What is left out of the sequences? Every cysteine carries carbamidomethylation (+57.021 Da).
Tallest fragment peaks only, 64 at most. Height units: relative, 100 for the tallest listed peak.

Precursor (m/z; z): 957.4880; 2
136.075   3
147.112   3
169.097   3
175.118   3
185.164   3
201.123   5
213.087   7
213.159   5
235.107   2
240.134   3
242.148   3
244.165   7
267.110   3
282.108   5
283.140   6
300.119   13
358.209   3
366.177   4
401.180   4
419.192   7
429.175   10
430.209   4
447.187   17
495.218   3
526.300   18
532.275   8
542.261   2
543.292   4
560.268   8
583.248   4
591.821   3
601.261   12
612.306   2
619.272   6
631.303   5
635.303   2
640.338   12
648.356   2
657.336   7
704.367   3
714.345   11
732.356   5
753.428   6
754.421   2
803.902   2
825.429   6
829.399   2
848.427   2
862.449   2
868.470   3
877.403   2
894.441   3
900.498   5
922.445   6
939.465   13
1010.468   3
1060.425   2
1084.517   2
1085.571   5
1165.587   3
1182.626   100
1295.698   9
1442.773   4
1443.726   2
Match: ATPDSFIPGQFINPANPK - 99%
Chemical formula: C88H132N22O26
Precursor error: -3.6 ppm
Matched intensity: 70%
Bonds covered: 11 of 17
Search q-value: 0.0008
Protein: Cysteine synthase (cysK, E6MGQ2)
Taxon: Pseudoramibacter alactolyticus
Precursor neutral mass: 1912.961 Da
Residues the ladder does not order: A1-S5, G9-Q10, P14-A15
What each peak is:
m/z 147.11: y1
m/z 244.17: y2
m/z 358.21: y3
m/z 526.30: y5
m/z 640.34: y6
m/z 753.43: y7
m/z 900.50: y8
m/z 1085.57: y10
m/z 543.29: y10²⁺
m/z 1182.63: y11
m/z 591.82: y11²⁺
m/z 1295.70: y12
m/z 648.36: y12²⁺
m/z 1442.77: y13
m/z 619.27: b6
m/z 732.36: b7
m/z 829.40: b8
m/z 1165.59: y11-NH3
m/z 862.45: y16-H2O²⁺
m/z 601.26: b6-H2O
m/z 714.35: b7-H2O
m/z 242.15: a3
m/z 169.10: internal PA
m/z 213.09: internal PD
m/z 235.11: internal SF
m/z 282.11: internal PDS-H2O
m/z 283.14: internal PGQ
m/z 300.12: internal PDS
m/z 430.21: internal PGQF
m/z 447.19: internal PDSF
m/z 560.27: internal PDSFI
m/z 657.34: internal PGQFIN

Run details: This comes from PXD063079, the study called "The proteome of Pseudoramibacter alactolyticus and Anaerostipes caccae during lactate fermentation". Organisms in this study: Anaerostipes caccae and Pseudoramibacter alactolyticus. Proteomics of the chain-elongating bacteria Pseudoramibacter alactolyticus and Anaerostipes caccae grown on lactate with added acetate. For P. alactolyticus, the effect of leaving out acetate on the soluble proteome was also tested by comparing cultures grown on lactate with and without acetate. Sample conditions: material: cells; time: mid-exponential phase. For digestion, trypsin was used. The peptide ions were fragmented by HCD; the mass spectrometer was Q Exactive.